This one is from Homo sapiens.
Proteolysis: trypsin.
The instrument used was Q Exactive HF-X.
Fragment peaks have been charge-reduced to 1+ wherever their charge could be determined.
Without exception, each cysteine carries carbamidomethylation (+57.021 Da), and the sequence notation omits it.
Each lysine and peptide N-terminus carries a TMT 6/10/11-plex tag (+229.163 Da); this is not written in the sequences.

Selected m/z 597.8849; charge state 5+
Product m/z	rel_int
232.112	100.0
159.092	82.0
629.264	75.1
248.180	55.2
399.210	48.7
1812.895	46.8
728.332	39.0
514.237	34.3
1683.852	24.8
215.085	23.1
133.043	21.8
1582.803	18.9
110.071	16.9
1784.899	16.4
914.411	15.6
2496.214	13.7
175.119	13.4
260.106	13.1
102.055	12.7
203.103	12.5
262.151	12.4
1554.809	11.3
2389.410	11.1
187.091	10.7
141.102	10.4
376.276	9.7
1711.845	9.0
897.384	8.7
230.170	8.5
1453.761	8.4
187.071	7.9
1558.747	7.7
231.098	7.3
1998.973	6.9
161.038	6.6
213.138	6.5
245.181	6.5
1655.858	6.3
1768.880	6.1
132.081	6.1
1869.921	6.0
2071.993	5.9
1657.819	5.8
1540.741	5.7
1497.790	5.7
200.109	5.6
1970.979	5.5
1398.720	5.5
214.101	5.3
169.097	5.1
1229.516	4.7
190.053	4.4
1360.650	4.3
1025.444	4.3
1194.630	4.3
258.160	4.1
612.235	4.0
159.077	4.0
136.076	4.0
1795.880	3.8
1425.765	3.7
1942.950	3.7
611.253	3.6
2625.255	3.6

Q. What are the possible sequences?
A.
* CVTEGQGDRQPTVVGEEWVDDHSR (99%)

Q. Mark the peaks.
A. Imm-E = 102.055, Imm-H = 110.071, Imm-C(cam) = 133.043, internal EG-CO = 159.077, Imm-W = 159.092, y1 = 175.119, internal EG = 187.071, y3++ = 200.109, internal TE-CO = 203.103, intact tag = 230.170, internal TE = 231.098, y2 = 262.151, y3 = 399.210, y4 = 514.237, y5-H2O = 611.253, y5-NH3 = 612.235, y5 = 629.264, y6 = 728.332, y7-NH3 = 897.384, y7 = 914.411, y8-H2O = 1025.444, y10 = 1229.516, b10 = 1360.650, b12-H2O = 1540.741, b12 = 1558.747, b13 = 1657.819, b16 = 1942.950, b17 = 2071.993

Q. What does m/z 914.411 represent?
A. m/z 914.411, ion y7, the last 7 residues (WVDDHSR), charge 1+.

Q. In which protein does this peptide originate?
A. Cornulin (CRNN, Q9UBG3), residues 425 to 448.

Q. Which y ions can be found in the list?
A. y1, y2, y3, y4, y5, y6, y7 and y10.

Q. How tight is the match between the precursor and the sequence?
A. The theoretical value, m/z 597.8850, yields a relative error of -0.1 ppm.